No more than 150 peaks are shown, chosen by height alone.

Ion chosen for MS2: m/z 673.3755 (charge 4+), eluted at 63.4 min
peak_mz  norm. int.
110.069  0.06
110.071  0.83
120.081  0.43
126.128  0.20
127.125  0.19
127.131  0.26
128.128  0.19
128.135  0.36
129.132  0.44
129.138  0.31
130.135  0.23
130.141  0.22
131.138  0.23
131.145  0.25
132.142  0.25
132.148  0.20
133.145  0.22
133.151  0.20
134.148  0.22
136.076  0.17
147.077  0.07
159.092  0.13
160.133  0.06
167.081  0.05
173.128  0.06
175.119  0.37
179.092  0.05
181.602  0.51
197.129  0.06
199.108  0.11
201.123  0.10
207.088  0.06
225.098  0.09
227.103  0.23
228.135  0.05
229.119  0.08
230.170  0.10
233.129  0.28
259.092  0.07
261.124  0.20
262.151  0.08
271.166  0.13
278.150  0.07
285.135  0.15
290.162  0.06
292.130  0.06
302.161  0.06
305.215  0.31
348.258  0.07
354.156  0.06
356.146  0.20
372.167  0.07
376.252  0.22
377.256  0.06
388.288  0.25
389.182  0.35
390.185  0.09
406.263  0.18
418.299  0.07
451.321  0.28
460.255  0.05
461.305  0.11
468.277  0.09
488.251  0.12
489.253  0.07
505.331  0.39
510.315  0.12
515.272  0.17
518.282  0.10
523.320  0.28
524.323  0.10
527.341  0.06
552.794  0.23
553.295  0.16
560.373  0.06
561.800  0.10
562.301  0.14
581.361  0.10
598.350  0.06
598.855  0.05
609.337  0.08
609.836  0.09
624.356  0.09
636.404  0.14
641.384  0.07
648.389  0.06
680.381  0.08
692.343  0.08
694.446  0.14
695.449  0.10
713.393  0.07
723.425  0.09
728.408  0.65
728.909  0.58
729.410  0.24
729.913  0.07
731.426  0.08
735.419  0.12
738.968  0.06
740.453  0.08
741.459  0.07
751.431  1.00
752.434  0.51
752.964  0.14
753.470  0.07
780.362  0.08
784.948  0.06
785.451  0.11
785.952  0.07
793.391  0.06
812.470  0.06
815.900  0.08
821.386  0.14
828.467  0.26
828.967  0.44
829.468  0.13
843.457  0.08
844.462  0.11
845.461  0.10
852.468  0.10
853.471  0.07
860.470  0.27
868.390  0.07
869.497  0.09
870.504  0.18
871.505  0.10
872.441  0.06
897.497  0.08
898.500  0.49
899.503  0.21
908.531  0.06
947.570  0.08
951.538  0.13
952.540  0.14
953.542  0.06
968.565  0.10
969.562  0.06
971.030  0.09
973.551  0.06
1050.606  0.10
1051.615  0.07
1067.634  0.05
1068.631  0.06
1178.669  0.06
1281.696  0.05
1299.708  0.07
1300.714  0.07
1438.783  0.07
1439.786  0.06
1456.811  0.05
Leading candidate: (tmtpro)-AFLDFHSLPYQVVEVNPVRR
Assignment confidence: firm
Modified residues: a TMTpro tag on the N-terminus
Bonds covered: 16 of 19
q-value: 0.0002
Taxon: Mus musculus
Measured neutral mass: 2689.473 Da
Fragment annotation: 751.431 (b4) | 110.071 (imm. H) | 728.408 (y12++) | 728.909 (y12++ M+1) | 752.434 (b4 M+1) | 898.500 (b5) | 828.967 (y14++ M+1) | 129.132 (tag reporter) | 120.081 (imm. F) | 175.119 (y1) | 128.135 (tag reporter) | 389.182 (int(PYQ)) | 305.215 (cleaved tag) | 129.138 (tag reporter) | 523.320 (b2) | 233.129 (int(PY-CO)) | 127.131 (tag reporter) | 828.467 (y14++) | 132.142 (tag reporter) | 131.145 (tag reporter) | 729.410 (y12++ M+2) | 131.138 (tag reporter) | 130.135 (tag reporter) | 552.794 (b7-H2O++) | 130.141 (tag reporter) | 133.145 (tag reporter) | 376.252 (b1) | 134.148 (tag reporter) | 899.503 (b5 M+1) | 126.128 (tag reporter) | 132.148 (tag reporter) | 261.124 (int(PY)) | 133.151 (tag reporter) | 127.125 (tag reporter) | 128.128 (tag reporter) | 870.504 (a5) | 136.076 (imm. Y) | 553.295 (b7-H2O++ M+1) | 285.135 (int(FH)) | 562.301 (b7++ M+1) | 952.540 (y8-NH3 M+1) | 636.404 (b3) | 829.468 (y14++ M+2) | 951.538 (y8-NH3) | 510.315 (y4-NH3) | 488.251 (int(PYQV)) | 785.451 (y13++ M+1) | 518.282 (b6++) | 561.800 (b7++) | 968.565 (y8) | 871.505 (a5 M+1) | 1050.606 (y9-NH3) | 201.123 (int(SL)) | 852.468 (y7-NH3) | 524.323 (b2 M+1) | 624.356 (y5-NH3) | 225.098 (int(HS)) | 869.497 (y7) | 390.185 (int(PYQ) M+1) | 609.836 (b8-H2O++ M+1) | 723.425 (y6-NH3) | 609.337 (b8-H2O++) | 897.497 (p+++) | 229.119 (int(LD)) | 740.453 (y6) | 729.913 (y12++ M+3) | 741.459 (y6 M+1) | 853.471 (y7-NH3 M+1) | 348.258 (a1) | 641.384 (y5) | 1051.615 (y9-NH3 M+1) | 489.253 (int(PYQV) M+1) | 1438.783 (y12-NH3) | 372.167 (int(FHS)) | 785.952 (y13++ M+2) | 1068.631 (y9 M+1) | 527.341 (y4) | 784.948 (y13++) | 953.542 (y8-NH3 M+2) | 1178.669 (y10-NH3) | 969.562 (y8 M+1) | 354.156 (int(FHS-H2O)) | 197.129 (int(PV)) | 207.088 (int(HS-H2O)) | 1439.786 (y12-NH3 M+1) | 377.256 (b1 M+1) | 292.130 (int(YQ)) | 173.128 (int(SL-CO)) | 598.350 (y10++) | 1067.634 (y9) | 598.855 (y10++ M+1) | 228.135 (int(QV))

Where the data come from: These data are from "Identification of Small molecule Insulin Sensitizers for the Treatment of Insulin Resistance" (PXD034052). Organism: Mus musculus. The study develops a luminescence-based high-throughput assay for GLUT4 translocation and identifies a small-molecule insulin sensitizer that acts through Unc119 proteins, independently of PPAR. Proteomics samples were TMTpro 16-plex labelled, pooled and fractionated, so each run holds a mix of conditions. Sample conditions: multiplex: pooled TMTpro-16plex channels of mixed experimental conditions. Protease: trypsin. The instrument in this experiment was Orbitrap Eclipse; ions were fragmented by HCD.